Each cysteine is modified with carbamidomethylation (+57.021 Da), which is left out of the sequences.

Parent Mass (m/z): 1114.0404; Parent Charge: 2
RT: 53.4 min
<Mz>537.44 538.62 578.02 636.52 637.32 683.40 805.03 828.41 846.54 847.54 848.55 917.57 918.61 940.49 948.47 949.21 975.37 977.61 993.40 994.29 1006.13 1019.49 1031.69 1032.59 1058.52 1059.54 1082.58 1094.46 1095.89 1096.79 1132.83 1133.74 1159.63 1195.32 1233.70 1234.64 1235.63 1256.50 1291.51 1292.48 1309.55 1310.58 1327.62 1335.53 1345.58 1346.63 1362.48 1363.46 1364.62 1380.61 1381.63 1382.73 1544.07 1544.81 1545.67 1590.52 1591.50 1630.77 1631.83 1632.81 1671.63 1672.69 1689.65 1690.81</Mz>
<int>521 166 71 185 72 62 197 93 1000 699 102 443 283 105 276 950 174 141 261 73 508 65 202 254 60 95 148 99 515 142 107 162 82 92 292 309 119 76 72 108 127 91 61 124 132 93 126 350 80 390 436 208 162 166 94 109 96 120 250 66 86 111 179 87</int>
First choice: TDGGPPASYFTTNAPIVSQ(deam)FR (probable, 85%); or none of these (unlikely, 15%)
Elemental formula: C100H147N25O33; Error: +3.1 ppm; Bond coverage: 12 of 20; Taxon: Verticillium longisporum; Observed mass: 2226.066 Da; Residues whose order the peaks leave open: T1-D2, P5-A7, P15-V17, S18-R21
Explained peaks: b8 683.40, b9-H2O 828.41, b9 846.54, y17++ 949.21, b10-H2O 975.37, y18++ 977.61, b10 993.40, b10 iso1 994.29, y19++ 1006.13, y9 1032.59, b11 1094.46, y10 1133.74, y11 1234.64, y11 iso1 1235.63, b13-H2O 1291.51, b13-NH3 1292.48, b13 1309.55, b13 iso1 1310.58, b14-H2O 1362.48, b14 1380.61, y12 1381.63, y12 iso1 1382.73, y13 1544.81, y13 iso1 1545.67, y14 1631.83, y14 iso1 1632.81, b17-NH3 1672.69, b17 1689.65, b17 iso1 1690.81

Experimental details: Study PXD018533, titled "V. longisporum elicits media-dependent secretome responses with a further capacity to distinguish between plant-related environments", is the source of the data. The analysed material came from Verticillium longisporum. Supernatant proteins precipitated with TCA/acetone, separated by 12% SDS-PAGE, lanes cut into ten slices, in-gel trypsin digestion; C18 PepMap nano-LC with LTQ Velos Pro MS/MS; Proteome Discoverer Sequest/Mascot search, spectral counting. The proteins had been digested by trypsin. Instrument: LTQ Orbitrap Velos (fragmentation by CID). Fragment m/z values are accurate only to about 0.5.